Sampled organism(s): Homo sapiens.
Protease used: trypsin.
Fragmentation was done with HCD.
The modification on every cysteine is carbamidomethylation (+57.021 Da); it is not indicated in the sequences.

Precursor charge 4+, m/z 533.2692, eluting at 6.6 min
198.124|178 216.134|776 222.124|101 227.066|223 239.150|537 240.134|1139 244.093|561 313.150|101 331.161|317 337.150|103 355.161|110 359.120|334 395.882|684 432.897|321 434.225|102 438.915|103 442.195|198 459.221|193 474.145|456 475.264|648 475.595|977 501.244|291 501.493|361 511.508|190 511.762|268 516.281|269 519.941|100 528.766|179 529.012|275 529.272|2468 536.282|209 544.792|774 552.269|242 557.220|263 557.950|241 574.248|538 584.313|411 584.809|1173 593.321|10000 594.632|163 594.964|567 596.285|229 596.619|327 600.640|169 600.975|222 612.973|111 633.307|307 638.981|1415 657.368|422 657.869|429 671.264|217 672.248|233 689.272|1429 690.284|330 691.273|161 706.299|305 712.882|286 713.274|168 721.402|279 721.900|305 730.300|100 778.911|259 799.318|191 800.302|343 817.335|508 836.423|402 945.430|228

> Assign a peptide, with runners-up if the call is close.
SKDQDDQKPGPSERSRATK (confident, 99%)

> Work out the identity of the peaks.
198.124 [b2-H2O], 216.134 [b2], 244.093 [internal DQ], 313.150 [b3-H2O], 331.161 [b3], 359.120 [internal DQD], 395.882 [y11+++], 442.195 [b4-NH3], 459.221 [b4], 474.145 [internal DQDD], 511.508 [y18++++], 511.762 [y18++++ iso1], 516.281 [y9++], 528.766 [parent-H2O++++], 529.012 [parent-NH3++++], 536.282 [y10-NH3++], 544.792 [y10++], 557.220 [b5-NH3], 557.950 [y15+++], 574.248 [b5], 584.313 [y11-H2O++], 584.809 [y11-NH3++], 593.321 [y11++], 600.640 [y16+++], 600.975 [y16+++ iso1], 638.981 [y17+++], 657.368 [y12++], 657.869 [y12++ iso1], 671.264 [b6-H2O], 672.248 [b6-NH3], 689.272 [b6], 712.882 [y13-NH3++], 721.402 [y13++], 721.900 [y13++ iso1], 778.911 [y14++], 799.318 [b7-H2O], 800.302 [b7-NH3], 817.335 [b7], 836.423 [y15++], 945.430 [b8]